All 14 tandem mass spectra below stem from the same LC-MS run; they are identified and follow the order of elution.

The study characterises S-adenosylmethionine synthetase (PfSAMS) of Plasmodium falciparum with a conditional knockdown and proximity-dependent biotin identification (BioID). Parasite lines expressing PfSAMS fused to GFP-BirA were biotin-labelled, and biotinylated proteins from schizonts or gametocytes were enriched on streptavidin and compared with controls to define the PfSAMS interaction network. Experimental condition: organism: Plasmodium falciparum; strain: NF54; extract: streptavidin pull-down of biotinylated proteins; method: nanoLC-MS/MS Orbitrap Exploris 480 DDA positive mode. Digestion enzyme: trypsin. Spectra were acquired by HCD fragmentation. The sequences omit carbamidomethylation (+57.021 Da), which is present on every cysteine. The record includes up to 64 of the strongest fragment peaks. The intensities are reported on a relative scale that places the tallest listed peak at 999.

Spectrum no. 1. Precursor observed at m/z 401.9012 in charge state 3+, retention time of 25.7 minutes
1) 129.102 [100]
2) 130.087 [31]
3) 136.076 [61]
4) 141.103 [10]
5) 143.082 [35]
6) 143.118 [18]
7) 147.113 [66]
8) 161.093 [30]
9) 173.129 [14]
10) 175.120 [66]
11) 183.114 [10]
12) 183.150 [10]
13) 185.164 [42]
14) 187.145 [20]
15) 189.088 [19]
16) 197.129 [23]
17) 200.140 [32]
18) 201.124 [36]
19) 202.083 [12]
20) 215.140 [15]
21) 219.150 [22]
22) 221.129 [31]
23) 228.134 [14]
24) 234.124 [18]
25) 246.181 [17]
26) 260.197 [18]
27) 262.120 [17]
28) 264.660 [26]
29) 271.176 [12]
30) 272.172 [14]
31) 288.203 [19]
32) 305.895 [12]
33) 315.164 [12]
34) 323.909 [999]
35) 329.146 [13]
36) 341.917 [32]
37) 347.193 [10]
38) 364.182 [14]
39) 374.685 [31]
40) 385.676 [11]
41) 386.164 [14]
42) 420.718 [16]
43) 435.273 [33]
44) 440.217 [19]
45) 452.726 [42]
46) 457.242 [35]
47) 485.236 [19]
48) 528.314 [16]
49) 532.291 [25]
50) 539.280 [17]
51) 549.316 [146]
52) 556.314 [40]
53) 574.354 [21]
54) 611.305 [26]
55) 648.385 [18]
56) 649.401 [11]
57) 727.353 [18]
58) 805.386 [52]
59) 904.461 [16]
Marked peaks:
m/z 175.120: y1
m/z 288.203: y2
m/z 435.273: y3
m/z 549.316: y4
m/z 648.385: y5
m/z 457.242: b4
m/z 556.314: b5
m/z 271.176: y2-NH3
m/z 532.291: y4-NH3
m/z 440.217: b4-NH3
m/z 539.280: b5-NH3
m/z 528.314: a5
ID: VKDNVVNFIR (0.99)
Backbone bonds with an ion: 6 of 9
Observed mass: 1202.682 Da

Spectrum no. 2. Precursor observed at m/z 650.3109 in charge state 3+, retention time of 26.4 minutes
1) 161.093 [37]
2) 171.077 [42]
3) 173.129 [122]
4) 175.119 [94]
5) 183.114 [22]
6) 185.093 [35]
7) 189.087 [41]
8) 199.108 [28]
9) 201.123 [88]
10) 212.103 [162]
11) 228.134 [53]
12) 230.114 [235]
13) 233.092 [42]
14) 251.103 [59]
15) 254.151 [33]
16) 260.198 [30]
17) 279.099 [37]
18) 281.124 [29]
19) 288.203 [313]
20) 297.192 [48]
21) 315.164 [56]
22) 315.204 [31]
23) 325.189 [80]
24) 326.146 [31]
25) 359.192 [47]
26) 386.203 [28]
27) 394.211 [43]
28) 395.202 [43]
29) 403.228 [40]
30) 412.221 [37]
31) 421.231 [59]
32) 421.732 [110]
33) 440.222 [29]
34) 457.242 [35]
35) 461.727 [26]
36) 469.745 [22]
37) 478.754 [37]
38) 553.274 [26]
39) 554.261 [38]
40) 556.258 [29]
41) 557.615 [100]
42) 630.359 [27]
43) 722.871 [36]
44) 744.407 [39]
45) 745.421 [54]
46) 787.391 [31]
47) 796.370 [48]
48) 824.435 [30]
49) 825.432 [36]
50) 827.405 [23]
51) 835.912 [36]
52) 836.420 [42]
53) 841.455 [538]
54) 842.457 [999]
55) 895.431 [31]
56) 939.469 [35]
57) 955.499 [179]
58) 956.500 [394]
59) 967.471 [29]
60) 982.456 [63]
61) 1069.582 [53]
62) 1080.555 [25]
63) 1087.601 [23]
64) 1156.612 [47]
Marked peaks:
m/z 260.198: y2
m/z 1087.601: y9
m/z 722.871: y12++
m/z 787.391: y13++
m/z 835.912: y14++
m/z 557.615: y14+++
m/z 279.099: b2
m/z 1069.582: y9-H2O
m/z 827.405: y14-NH3++
m/z 251.103: a2
m/z 836.420: y14++ M+1
ID: YDPENNEDNIKDELLK (0.90)
Backbone bonds with an ion: 5 of 15
Observed mass: 1947.911 Da

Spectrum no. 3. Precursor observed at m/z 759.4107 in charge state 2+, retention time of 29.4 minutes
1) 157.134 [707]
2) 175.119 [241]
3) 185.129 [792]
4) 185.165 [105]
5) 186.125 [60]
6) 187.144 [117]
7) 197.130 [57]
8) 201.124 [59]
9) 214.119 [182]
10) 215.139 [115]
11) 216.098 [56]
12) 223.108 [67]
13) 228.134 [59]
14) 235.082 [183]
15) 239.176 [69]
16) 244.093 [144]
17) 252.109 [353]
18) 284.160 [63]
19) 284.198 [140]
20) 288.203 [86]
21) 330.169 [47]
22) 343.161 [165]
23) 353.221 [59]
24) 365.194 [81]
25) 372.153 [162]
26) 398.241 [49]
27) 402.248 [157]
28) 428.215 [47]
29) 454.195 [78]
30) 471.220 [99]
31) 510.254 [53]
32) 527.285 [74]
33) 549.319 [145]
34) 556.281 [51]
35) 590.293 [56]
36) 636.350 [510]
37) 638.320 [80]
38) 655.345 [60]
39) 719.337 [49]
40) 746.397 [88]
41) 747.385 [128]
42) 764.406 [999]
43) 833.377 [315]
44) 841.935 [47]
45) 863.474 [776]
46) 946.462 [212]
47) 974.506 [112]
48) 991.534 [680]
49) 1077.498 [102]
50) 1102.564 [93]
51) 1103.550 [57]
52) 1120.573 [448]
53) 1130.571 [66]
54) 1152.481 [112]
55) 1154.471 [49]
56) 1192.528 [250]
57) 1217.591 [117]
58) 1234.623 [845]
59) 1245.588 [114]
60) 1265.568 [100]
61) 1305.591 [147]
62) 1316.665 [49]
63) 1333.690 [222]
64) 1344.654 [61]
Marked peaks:
m/z 175.119: y1
m/z 288.203: y2
m/z 402.248: y3
m/z 549.319: y4
m/z 636.350: y5
m/z 764.406: y6
m/z 863.474: y7
m/z 991.534: y8
m/z 1120.573: y9
m/z 1234.623: y10
m/z 1333.690: y11
m/z 185.129: b2
m/z 284.198: b3
m/z 398.241: b4
m/z 527.285: b5
m/z 655.345: b6
m/z 746.397: y6-H2O
m/z 747.385: y6-NH3
m/z 974.506: y8-NH3
m/z 1102.564: y9-H2O
m/z 1103.550: y9-NH3
m/z 1217.591: y10-NH3
m/z 1316.665: y11-NH3
m/z 510.254: b5-NH3
m/z 638.320: b6-NH3
m/z 157.134: a2
m/z 186.125: internal VN-CO
m/z 214.119: internal VN
m/z 216.098: internal QS
m/z 228.134: internal QV
m/z 244.093: internal NE
m/z 343.161: internal VNE
m/z 372.153: internal NEQ
m/z 471.220: internal VNEQ
ID: ALVNEQVQSFNLR (0.99)
Backbone bonds with an ion: 11 of 12
Observed mass: 1516.807 Da

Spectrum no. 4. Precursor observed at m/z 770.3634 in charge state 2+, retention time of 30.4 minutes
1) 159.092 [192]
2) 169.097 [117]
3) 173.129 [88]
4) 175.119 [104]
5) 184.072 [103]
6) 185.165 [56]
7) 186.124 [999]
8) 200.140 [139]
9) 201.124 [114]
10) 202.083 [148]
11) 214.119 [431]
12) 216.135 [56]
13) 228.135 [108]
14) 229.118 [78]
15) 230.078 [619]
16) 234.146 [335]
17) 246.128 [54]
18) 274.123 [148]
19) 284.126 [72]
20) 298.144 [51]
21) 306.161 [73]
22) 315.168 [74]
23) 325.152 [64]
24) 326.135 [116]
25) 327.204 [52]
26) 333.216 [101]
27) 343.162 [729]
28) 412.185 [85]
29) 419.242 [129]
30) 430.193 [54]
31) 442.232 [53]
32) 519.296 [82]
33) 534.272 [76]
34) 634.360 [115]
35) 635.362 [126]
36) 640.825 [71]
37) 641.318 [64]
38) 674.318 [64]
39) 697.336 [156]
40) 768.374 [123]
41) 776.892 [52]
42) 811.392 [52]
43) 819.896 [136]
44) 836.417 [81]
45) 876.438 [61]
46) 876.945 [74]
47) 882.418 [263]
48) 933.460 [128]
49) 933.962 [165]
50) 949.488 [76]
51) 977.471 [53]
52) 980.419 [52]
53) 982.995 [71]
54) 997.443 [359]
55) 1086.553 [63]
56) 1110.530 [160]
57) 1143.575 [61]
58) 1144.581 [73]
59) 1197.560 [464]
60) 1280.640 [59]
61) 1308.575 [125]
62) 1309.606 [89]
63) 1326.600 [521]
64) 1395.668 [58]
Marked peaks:
m/z 175.119: y1
m/z 306.161: y2
m/z 419.242: y3
m/z 534.272: y4
m/z 697.336: y5
m/z 768.374: y6
m/z 882.418: y7
m/z 997.443: y8
m/z 1110.530: y9
m/z 1197.560: y10
m/z 1326.600: y11
m/z 214.119: b2
m/z 343.162: b3
m/z 430.193: b4
m/z 980.419: y8-NH3
m/z 325.152: b3-H2O
m/z 326.135: b3-NH3
m/z 412.185: b4-H2O
m/z 186.124: a2
m/z 315.168: a3
m/z 173.129: internal SL-CO
m/z 201.124: internal SL
m/z 229.118: internal VE
ID: NVESLDNAYDIMR (0.99)
Backbone bonds with an ion: 11 of 12
Observed mass: 1538.712 Da
Probable co-eluting peptide: NDLVNLSGVDHGHLTSEWVSK, charge 3, m/z 769.72; its peaks: b2 230.078, y2 234.146, y3 333.216, b4 442.232, y4 519.296, y7 836.417, y10 1143.575, y11 1280.640, y12 1395.668

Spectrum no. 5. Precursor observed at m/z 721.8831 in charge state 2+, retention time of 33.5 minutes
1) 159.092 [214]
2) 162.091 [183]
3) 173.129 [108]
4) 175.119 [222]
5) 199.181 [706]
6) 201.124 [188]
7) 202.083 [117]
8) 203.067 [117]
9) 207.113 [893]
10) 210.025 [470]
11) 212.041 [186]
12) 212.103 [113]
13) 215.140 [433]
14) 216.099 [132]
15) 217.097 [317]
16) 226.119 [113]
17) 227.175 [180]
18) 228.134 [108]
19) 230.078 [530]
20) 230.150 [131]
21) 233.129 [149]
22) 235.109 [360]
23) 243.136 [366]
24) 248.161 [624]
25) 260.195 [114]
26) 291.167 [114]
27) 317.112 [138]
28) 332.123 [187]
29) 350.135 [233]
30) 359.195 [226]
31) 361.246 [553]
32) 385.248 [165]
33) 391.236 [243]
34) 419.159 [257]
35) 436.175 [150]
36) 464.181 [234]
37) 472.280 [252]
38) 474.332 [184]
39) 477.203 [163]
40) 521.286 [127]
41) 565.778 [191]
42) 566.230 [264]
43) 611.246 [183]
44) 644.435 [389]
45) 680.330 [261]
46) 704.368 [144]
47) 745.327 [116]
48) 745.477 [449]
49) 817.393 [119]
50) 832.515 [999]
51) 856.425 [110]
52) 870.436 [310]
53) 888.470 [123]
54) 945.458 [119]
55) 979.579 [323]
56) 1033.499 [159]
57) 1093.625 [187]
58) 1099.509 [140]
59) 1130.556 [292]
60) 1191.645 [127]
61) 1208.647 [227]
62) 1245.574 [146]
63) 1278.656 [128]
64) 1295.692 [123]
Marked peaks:
m/z 248.161: y2
m/z 361.246: y3
m/z 474.332: y4
m/z 644.435: y6
m/z 745.477: y7
m/z 832.515: y8
m/z 979.579: y9
m/z 1093.625: y10
m/z 1208.647: y11
m/z 1295.692: y12
m/z 235.109: b2
m/z 350.135: b3
m/z 464.181: b4
m/z 611.246: b5
m/z 230.150: y2-H2O
m/z 1191.645: y11-NH3
m/z 217.097: b2-H2O
m/z 332.123: b3-H2O
m/z 1278.656: b12-H2O
m/z 207.113: a2
m/z 199.181: internal LI-CO
m/z 202.083: internal DN-CO
m/z 203.067: internal SD
m/z 215.140: internal IT
m/z 227.175: internal LI
m/z 230.078: internal DN
m/z 317.112: internal SDN
m/z 359.195: internal STGL
m/z 385.248: internal TGLI
ID: FSDNFSTGLIITK (0.99)
Backbone bonds with an ion: 10 of 12
Observed mass: 1441.752 Da

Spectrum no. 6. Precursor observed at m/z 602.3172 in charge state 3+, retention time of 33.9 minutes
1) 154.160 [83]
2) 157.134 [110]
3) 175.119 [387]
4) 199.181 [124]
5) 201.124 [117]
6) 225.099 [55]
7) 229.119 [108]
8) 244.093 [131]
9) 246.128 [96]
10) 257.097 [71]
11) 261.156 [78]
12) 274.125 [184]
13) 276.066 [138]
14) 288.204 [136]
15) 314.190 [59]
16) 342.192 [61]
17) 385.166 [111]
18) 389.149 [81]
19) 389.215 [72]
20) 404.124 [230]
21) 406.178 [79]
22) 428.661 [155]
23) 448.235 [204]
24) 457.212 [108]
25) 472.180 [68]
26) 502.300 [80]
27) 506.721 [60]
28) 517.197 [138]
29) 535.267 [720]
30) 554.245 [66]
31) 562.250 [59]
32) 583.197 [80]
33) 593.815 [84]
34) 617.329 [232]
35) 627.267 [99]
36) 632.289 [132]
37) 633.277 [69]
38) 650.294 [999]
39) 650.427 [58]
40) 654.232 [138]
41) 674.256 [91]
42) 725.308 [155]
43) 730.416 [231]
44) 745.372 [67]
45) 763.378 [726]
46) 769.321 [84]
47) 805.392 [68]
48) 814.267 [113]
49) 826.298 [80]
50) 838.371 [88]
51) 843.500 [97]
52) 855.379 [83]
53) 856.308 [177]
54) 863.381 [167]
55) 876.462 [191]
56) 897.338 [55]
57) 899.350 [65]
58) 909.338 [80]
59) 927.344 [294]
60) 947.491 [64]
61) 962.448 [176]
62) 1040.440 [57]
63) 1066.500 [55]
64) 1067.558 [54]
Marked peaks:
m/z 261.156: y2
m/z 389.215: y3
m/z 502.300: y4
m/z 617.329: y5
m/z 730.416: y6
m/z 843.500: y7
m/z 863.381: b7
m/z 962.448: b8
ID: IKDEDFDVLIDIQNK (0.90)
Backbone bonds with an ion: 7 of 14
Observed mass: 1803.930 Da
Probable co-eluting peptide: NHNNFIDILYEEER, charge 3, m/z 602.62; its peaks: y1 175.119, y4 562.250, b5 627.267, y5 725.308, b7 855.379

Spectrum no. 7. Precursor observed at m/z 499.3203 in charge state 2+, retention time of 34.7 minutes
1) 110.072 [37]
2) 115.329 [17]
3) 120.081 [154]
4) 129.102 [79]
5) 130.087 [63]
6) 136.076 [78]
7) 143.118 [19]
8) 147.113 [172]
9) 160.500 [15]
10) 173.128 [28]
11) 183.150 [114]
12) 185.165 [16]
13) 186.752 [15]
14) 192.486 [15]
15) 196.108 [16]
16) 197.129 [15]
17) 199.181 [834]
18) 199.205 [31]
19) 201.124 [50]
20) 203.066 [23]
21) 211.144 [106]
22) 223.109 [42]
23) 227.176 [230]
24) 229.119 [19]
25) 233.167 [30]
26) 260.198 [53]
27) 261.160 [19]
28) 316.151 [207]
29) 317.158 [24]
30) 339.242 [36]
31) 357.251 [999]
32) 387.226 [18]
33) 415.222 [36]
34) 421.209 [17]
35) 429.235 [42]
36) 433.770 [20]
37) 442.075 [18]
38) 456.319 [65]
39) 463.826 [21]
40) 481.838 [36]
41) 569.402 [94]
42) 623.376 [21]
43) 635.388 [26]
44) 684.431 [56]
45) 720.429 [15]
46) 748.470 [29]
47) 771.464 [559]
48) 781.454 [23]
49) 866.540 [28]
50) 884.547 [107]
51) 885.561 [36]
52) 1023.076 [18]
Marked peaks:
m/z 147.113: y1
m/z 260.198: y2
m/z 357.251: y3
m/z 456.319: y4
m/z 569.402: y5
m/z 684.431: y6
m/z 771.464: y7
m/z 884.547: y8
m/z 227.176: b2
m/z 429.235: b4
m/z 129.102: y1-H2O
m/z 130.087: y1-NH3
m/z 339.242: y3-H2O
m/z 866.540: y8-H2O
m/z 433.770: y8-H2O++
m/z 623.376: b6-H2O
m/z 720.429: b7-H2O
m/z 199.181: a2
m/z 173.128: internal LS-CO
m/z 183.150: internal PI-CO
m/z 197.129: internal VP
m/z 201.124: internal LS
m/z 203.066: internal SD
m/z 211.144: internal PI
m/z 229.119: internal DL
m/z 316.151: internal LSD
m/z 415.222: internal SDLV
ID: LLSDLVPIK (0.99)
Backbone bonds with an ion: 8 of 8
Observed mass: 996.626 Da

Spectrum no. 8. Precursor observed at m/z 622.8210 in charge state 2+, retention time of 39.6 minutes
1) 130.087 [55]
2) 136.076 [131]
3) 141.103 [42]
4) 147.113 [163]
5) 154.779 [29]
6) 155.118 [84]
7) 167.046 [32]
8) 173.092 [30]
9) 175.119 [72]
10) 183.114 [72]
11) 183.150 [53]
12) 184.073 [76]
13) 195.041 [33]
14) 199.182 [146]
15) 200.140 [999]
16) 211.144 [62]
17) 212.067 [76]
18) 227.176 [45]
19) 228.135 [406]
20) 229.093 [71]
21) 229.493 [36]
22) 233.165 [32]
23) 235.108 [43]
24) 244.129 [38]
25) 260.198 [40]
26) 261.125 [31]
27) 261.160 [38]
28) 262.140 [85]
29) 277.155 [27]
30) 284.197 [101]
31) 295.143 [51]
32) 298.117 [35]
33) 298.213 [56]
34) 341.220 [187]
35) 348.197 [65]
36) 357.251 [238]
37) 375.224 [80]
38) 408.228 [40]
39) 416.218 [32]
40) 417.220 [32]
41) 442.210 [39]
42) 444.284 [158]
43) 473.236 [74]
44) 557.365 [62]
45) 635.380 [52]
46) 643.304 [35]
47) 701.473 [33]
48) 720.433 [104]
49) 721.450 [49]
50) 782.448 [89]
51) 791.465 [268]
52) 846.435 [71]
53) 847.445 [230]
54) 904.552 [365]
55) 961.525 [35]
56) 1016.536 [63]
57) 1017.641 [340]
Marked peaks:
m/z 147.113: y1
m/z 262.140: y2
m/z 375.224: y3
m/z 635.380: y5
m/z 782.448: y6
m/z 229.093: b2
m/z 130.087: y1-NH3
m/z 244.129: y2-H2O
m/z 212.067: b2-NH3
m/z 298.117: b3-H2O
ID: NNSFFFLIDK (0.90)
Backbone bonds with an ion: 6 of 9
Observed mass: 1243.627 Da
Probable co-eluting peptide: NIIIAYLSPIK, charge 2, m/z 622.89; its peaks: b2 228.135, y2 260.198, b3 341.220, y3 357.251, y4 444.284, y5 557.365, y6 720.433, y7 791.465, y8 904.552, y9 1017.641

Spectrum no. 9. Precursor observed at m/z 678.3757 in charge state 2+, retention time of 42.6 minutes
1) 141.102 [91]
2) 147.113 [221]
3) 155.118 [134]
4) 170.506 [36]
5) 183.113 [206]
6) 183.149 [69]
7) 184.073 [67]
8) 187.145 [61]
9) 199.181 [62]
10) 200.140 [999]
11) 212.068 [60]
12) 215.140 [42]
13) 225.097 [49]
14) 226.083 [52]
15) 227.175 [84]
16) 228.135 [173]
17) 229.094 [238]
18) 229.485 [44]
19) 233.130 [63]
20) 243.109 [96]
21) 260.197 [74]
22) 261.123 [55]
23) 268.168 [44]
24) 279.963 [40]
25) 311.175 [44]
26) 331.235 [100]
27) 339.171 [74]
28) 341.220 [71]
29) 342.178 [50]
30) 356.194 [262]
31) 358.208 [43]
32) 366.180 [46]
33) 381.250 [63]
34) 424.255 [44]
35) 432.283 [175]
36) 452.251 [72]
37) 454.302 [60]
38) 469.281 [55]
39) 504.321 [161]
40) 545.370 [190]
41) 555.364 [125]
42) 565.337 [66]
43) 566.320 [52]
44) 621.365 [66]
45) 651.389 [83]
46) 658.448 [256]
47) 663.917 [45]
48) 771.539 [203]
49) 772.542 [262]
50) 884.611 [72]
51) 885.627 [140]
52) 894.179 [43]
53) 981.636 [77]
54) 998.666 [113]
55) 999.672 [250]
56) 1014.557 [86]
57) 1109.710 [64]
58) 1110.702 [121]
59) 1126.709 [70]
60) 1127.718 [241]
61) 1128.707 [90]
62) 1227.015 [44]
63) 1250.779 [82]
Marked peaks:
m/z 147.113: y1
m/z 504.321: y4
m/z 651.389: y5
m/z 1014.557: y8
m/z 229.094: b2
m/z 342.178: b3
m/z 212.068: b2-NH3
ID: NNISYIFPLFK (0.90)
Backbone bonds with an ion: 5 of 10
Observed mass: 1354.737 Da
Probable co-eluting peptide: NLQNLLILTAIK, charge 2, m/z 677.43; its peaks: b2 228.135, y2 260.197, y3 331.235, b3 356.194, y4 432.283, y5 545.370, y6 658.448, y7 771.539, y9 998.666

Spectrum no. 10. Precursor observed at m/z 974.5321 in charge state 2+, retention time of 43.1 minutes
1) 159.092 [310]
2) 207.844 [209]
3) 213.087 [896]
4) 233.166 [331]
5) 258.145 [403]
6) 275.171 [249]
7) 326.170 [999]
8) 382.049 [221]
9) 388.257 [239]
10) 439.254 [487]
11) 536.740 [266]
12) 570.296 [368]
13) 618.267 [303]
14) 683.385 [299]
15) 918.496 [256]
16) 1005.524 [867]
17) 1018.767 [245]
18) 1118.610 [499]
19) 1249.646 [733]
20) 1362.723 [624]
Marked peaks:
m/z 275.171: y2
m/z 388.257: y3
m/z 918.496: y8
m/z 1005.524: y9
m/z 1118.610: y10
m/z 1249.646: y11
m/z 1362.723: y12
m/z 258.145: y2-NH3
m/z 233.166: a2
m/z 213.087: internal PD
m/z 326.170: internal PDI
m/z 439.254: internal PDII
m/z 570.296: internal PDIIM
m/z 683.385: internal PDIIMI
ID: LFPDIIMISSTNDIIQK (0.90)
Backbone bonds with an ion: 7 of 16
Observed mass: 1947.050 Da

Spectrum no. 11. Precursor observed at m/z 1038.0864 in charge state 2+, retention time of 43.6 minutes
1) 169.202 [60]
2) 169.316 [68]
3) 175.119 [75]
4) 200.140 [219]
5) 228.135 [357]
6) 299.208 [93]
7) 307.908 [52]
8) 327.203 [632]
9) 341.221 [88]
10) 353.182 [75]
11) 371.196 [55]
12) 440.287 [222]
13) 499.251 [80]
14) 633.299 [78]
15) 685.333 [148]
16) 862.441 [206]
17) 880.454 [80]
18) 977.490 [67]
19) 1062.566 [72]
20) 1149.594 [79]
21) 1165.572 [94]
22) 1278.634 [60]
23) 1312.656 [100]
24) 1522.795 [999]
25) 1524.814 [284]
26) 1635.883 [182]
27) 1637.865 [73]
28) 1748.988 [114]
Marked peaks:
m/z 175.119: y1
m/z 862.441: y7
m/z 1062.566: y9
m/z 1149.594: y10
m/z 1312.656: y11
m/z 1522.795: y13
m/z 1635.883: y14
m/z 228.135: b2
m/z 327.203: b3
m/z 440.287: b4
m/z 200.140: a2
m/z 299.208: a3
ID: NLVILPIYSSLPVEYQAR (0.99)
Backbone bonds with an ion: 9 of 17
Observed mass: 2074.158 Da

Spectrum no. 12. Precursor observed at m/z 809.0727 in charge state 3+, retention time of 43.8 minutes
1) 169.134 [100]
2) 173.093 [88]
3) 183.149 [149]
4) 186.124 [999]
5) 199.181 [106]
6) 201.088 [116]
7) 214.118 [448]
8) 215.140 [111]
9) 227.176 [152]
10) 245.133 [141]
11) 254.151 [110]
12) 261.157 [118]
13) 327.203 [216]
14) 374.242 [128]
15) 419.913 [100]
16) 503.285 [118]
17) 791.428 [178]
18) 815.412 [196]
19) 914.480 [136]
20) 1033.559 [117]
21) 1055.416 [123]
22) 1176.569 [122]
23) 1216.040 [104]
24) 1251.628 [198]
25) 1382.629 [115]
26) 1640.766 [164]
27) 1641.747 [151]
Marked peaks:
m/z 261.157: y2
m/z 374.242: y3
m/z 503.285: y4
m/z 1033.559: y9
m/z 1251.628: y11
m/z 1640.766: y14
m/z 214.118: b2
m/z 327.203: b3
m/z 186.124: a2
m/z 215.140: internal LT
m/z 245.133: internal IM
ID: NVIMLTLEEMSMSSDKLELNK (0.90)
Backbone bonds with an ion: 8 of 20
Observed mass: 2424.196 Da

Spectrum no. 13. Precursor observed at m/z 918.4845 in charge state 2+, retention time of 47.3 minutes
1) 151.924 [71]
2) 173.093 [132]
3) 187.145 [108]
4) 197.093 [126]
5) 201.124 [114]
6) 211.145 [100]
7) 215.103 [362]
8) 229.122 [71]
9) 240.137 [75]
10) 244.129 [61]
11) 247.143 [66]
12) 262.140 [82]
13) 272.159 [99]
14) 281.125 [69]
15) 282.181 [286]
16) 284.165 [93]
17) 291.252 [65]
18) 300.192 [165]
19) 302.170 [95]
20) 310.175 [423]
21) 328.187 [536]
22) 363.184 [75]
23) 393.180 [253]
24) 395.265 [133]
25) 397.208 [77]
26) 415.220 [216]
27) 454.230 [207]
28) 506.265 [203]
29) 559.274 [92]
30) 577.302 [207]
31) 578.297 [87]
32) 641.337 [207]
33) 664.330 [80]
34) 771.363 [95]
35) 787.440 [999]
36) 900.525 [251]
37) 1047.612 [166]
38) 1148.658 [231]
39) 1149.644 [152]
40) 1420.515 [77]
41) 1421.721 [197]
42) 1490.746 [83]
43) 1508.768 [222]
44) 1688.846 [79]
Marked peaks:
m/z 262.140: y2
m/z 393.180: y3
m/z 506.265: y4
m/z 577.302: y5
m/z 787.440: y7
m/z 900.525: y8
m/z 1508.768: y14
m/z 215.103: b2
m/z 328.187: b3
m/z 415.220: b4
m/z 559.274: b6
m/z 244.129: y2-H2O
m/z 1490.746: y14-H2O
m/z 197.093: b2-H2O
m/z 310.175: b3-H2O
m/z 397.208: b4-H2O
m/z 454.230: b5-H2O
m/z 300.192: a3
m/z 201.124: internal IS
m/z 211.145: internal LP
m/z 282.181: internal PLA
m/z 302.170: internal TIS
m/z 395.265: internal LPLA
m/z 641.337: internal PLALMD
ID: (ac)-ATISGSETFLPLALMDK (0.90)
Backbone bonds with an ion: 10 of 16
Observed mass: 1834.954 Da

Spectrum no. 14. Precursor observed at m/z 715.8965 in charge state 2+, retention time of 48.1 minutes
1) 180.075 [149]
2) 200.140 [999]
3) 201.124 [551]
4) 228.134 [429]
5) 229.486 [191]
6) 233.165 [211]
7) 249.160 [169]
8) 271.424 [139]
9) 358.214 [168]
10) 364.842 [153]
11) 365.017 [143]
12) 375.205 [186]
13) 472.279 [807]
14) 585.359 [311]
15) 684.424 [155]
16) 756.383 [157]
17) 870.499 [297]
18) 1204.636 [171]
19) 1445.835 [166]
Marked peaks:
m/z 472.279: y4
m/z 585.359: y5
m/z 684.424: y6
m/z 870.499: y7
m/z 228.134: b2
m/z 375.205: b3
m/z 200.140: a2
ID: NIFWWVLPLDK (0.99)
Backbone bonds with an ion: 6 of 10
Observed mass: 1429.778 Da